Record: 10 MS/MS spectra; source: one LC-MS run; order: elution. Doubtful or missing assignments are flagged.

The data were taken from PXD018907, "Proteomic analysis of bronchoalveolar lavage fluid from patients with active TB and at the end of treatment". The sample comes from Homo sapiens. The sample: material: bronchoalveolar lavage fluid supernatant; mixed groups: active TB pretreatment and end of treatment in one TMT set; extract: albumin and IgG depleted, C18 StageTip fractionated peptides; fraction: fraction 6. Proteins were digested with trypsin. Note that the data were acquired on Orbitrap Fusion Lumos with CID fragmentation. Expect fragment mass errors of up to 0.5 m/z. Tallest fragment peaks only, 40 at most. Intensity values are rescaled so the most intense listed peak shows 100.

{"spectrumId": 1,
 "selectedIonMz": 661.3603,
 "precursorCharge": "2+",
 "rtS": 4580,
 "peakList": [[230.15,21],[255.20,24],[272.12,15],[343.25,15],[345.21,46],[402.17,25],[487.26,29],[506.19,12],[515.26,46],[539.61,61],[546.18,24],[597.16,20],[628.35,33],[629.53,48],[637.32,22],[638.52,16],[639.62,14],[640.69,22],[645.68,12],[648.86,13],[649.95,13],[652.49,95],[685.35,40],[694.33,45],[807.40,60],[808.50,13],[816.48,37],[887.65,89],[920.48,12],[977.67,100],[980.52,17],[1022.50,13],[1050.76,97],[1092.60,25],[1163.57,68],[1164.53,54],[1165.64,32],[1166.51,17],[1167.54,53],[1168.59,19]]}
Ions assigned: 272.12 -> y2 +PR | 506.19 -> y4 +AY | 637.32 -> y5 +M | 694.33 -> y6 +G | 807.40 -> y7 +L | 920.48 -> y8 +I | 977.67 -> y9 +G | 345.21 -> b1 +[+229.1629]-D | 402.17 -> b2 +G | 515.26 -> b3 +I | 628.35 -> b4 +L | 685.35 -> b5 +G | 816.48 -> b6 +M | 255.20 -> y2-NH3 | 487.26 -> a3 | 652.49 -> prec-H2O++ | 808.50 -> y7 13C
Rank 1: [+229.1629]-DGILGMAYPR (confidence 0.99)

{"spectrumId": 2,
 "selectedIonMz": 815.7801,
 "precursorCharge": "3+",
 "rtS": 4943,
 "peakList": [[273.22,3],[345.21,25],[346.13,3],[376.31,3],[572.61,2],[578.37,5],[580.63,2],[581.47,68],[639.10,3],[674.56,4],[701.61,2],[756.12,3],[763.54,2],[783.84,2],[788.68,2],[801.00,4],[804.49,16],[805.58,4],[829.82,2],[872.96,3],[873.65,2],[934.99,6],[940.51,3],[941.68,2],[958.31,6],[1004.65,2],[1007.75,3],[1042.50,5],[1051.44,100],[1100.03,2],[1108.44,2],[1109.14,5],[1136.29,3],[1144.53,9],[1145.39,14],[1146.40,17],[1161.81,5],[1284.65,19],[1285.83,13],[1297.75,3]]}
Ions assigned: 376.31 -> y1 +K[+229.1629] | 578.37 -> y3 +TT | 804.49 -> y5 +PE | 1161.81 -> y6 +K[+229.1629] | 581.47 -> y6++ | 674.56 -> y8++ +AD | 756.12 -> y9++ +Y | 872.96 -> y11++ +SF | 958.31 -> y13++ +GL | 1051.44 -> y14++ +W | 345.21 -> b1 +[+229.1629]-N[+0.9840] | 1284.65 -> b9 | 805.58 -> y5 13C | 1285.83 -> b9 13C
Rank 1: [+229.1629]-N[+0.9840]WGLSFYADK[+229.1629]PETTK[+229.1629] (confidence 0.98)

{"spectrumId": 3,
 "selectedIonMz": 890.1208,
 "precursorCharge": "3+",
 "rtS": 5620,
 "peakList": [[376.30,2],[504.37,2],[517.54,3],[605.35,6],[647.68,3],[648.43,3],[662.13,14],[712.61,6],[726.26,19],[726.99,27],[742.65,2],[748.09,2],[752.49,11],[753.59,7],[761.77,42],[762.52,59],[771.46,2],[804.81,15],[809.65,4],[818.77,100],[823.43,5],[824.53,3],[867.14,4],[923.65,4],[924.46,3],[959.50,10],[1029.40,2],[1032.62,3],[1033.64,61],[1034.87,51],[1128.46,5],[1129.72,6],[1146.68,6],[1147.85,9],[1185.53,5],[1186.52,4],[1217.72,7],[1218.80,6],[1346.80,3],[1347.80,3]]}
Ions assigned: -
Rank 1: no peptide assigned

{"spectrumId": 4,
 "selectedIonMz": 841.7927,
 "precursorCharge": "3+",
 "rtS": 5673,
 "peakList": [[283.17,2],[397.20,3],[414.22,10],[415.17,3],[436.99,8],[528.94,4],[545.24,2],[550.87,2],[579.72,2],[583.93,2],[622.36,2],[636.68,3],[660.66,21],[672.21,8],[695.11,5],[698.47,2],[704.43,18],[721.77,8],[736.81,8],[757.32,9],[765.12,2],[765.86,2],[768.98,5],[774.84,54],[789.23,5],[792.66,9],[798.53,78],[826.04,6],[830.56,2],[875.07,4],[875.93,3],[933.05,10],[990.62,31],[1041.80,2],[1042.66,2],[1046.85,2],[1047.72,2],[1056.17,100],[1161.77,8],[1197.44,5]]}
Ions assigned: 414.22 -> y4 | 545.24 -> y5 +M | 436.99 -> b4++ | 528.94 -> b6++ +AL | 672.21 -> b9++ +TNA | 660.66 -> b15+++ | 704.43 -> b16+++ +M | 798.53 -> b19+++ +PNA | 397.20 -> y4-NH3 | 774.84 -> b18+++ or y7 | 415.17 -> y4 13C
Rank 1: [+229.1629]-K[+229.1629]VADALTNAVAHVDDMPNAL (confidence 0.99)

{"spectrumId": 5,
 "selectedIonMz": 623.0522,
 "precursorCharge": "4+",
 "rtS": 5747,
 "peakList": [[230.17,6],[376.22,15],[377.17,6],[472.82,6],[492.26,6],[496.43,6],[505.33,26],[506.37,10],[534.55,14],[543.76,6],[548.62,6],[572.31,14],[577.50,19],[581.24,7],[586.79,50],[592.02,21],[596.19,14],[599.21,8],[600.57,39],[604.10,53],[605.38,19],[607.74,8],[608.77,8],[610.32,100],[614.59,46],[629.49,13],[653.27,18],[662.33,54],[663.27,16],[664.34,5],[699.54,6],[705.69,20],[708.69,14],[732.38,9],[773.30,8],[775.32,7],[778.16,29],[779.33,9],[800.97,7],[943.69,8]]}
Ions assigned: 376.22 -> y1 +K[+229.1629] | 505.33 -> y2 +E | 732.38 -> y4 +QV | 586.79 -> y7++ +C[+57.0215]LE[+37.9469] | 708.69 -> y9++ +WG | 800.97 -> y11++ +NA | 662.33 -> b4 | 775.32 -> b5 +I | 506.37 -> y2 13C | 663.27 -> b4 13C
Rank 1: [+229.1629]-MVSDINNAWGC[+57.0215]LEQVEK[+229.1629] with a calcium ion in place of two protons (+37.947 Da); the site is not settled (confidence 0.90)

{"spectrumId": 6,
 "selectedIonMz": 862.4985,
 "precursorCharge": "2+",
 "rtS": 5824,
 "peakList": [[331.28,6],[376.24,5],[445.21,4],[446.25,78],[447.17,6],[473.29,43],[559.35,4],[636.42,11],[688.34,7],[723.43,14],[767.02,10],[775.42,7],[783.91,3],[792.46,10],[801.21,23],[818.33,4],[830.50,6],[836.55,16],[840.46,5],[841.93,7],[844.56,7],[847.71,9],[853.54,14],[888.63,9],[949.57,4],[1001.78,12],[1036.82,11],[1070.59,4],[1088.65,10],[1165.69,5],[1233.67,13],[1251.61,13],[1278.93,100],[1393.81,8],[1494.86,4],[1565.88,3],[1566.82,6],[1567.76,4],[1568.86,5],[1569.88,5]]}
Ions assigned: 376.24 -> y1 +K[+229.1629] | 473.29 -> y2 +P | 636.42 -> y3 +Y | 723.43 -> y4 +S | 836.55 -> y5 +L | 949.57 -> y6 +I | 1036.82 -> y7 +S | 1165.69 -> y8 +E | 1278.93 -> y9 +L | 1393.81 -> y10 +N[+0.9840] | 331.28 -> b1 +[+229.1629]-T | 446.25 -> b2 +N[+0.9840] | 559.35 -> b3 +L | 688.34 -> b4 +E | 775.42 -> b5 +S | 888.63 -> b6 +I | 1001.78 -> b7 +L | 1088.65 -> b8 +S | 1251.61 -> b9 +Y | 1070.59 -> b8-H2O | 1233.67 -> b9-H2O | 853.54 -> prec-H2O++ | 447.17 -> b2 13C
Rank 1: [+229.1629]-TN[+0.9840]LESILSYPK[+229.1629] (confidence 0.98)

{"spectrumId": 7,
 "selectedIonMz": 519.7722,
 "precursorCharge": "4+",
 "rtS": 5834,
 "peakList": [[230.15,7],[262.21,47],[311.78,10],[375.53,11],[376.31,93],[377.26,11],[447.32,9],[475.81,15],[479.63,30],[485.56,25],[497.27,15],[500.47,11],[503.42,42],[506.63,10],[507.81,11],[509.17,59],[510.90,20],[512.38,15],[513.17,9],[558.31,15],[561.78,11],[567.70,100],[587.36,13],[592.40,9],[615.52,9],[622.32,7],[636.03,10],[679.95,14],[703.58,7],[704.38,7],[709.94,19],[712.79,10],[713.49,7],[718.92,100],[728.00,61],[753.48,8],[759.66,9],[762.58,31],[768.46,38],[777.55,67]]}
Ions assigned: 376.31 -> y1 +K[+229.1629] | 262.21 -> y2++ +F | 622.32 -> y3 +V | 311.78 -> y3++ | 447.32 -> y6++ +SPS | 679.95 -> y10++ | 587.36 -> b3 +[+229.1629]-LED | 592.40 -> b8++ | 636.03 -> b9++ +S | 728.00 -> b11++ +PS | 777.55 -> b12++ +V | 718.92 -> b11-H2O++ | 768.46 -> b12-H2O++ | 377.26 -> y1 13C
Rank 1: [+229.1629]-LEDMEQALSPSVFK[+229.1629] + an aluminium ion in place of three protons (+23.958 Da) (site open) (confidence 0.90)

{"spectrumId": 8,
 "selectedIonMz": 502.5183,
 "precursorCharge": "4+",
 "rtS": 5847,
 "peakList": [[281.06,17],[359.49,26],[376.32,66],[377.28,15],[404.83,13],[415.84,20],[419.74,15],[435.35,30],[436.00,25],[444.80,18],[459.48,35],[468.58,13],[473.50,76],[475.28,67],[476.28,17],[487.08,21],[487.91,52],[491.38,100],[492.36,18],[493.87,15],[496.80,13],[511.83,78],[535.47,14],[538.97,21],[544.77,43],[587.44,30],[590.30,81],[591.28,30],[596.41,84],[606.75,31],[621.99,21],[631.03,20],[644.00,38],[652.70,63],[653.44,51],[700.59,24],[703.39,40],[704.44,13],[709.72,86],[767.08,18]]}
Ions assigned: 376.32 -> y1 +K[+229.1629] | 475.28 -> y2 +V | 596.41 -> y8++ | 652.70 -> y9++ +L | 709.72 -> y10++ +L | 590.30 -> b4 | 703.39 -> b5 +L | 767.08 -> b12++ | 491.38 -> b3 or y6++ | 377.28 -> y1 13C | 476.28 -> y2 13C | 591.28 -> b4 13C | 704.44 -> b5 13C
Rank 1: [+229.1629]-GGFVLLDGETFEVK[+229.1629] + a calcium ion in place of two protons (+37.947 Da) (site open) (confidence 0.40)

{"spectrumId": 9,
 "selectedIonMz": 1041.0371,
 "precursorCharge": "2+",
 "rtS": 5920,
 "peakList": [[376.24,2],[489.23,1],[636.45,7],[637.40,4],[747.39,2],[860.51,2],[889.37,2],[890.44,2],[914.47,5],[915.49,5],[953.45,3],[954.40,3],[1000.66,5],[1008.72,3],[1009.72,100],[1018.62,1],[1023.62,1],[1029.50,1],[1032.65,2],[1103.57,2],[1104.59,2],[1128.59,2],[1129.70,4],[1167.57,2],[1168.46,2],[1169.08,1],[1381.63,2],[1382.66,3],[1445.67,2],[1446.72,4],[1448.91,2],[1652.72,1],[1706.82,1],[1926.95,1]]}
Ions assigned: 376.24 -> y1 +K[+229.1629] | 636.45 -> y3 +FL | 914.47 -> y5 +YD | 1029.50 -> y6 +D | 1128.59 -> y7 +V | 953.45 -> b7 | 1167.57 -> b9 +VD | 1445.67 -> b11 +YD | 637.40 -> y3 13C | 1168.46 -> b9 13C
Rank 1: [+229.1629]-SLGM[+15.9949]GFDVDYDFLK[+229.1629] (confidence 0.90)

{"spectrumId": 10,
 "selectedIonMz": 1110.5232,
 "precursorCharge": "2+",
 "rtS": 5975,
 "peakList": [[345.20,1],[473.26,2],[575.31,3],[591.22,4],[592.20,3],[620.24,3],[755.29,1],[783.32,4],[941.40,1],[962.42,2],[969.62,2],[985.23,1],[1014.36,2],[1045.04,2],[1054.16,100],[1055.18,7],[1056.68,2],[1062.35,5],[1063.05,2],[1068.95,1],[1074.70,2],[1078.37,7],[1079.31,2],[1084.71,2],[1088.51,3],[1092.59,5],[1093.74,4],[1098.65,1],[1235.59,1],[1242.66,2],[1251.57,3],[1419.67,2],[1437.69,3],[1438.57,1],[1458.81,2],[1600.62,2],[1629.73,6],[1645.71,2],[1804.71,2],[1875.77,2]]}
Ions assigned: 591.22 -> y4 | 1251.57 -> y10 | 1437.69 -> y11 +W | 1600.62 -> y12 +Y | 1875.77 -> y15 +AGF | 620.24 -> b4 | 783.32 -> b5 +Y | 1629.73 -> b12 | 1438.57 -> y11 13C
Rank 1: [+229.1629]-DAGFYWC[+57.0215]LTNGDTLW[+15.9949]R (confidence 0.30); or [+229.1629]-DAGFYW[+15.9949]C[+57.0215]LTNGDTLWR (confidence 0.05)